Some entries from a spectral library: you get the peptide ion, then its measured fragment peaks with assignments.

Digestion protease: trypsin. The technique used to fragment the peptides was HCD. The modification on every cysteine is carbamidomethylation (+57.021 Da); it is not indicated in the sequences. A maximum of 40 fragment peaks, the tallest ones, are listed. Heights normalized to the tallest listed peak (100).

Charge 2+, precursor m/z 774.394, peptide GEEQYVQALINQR
187.07 <37> (b2)
240.10 <39>
390.22 <51>
417.22 <31> (y3)
448.44 <27>
643.39 <39> (y5)
714.43 <44> (y6)
825.45 <32> (y7-NH3)
842.48 <100> (y7)
941.56 <82> (y8)
1104.61 <79> (y9)
Estimated confidence: 99%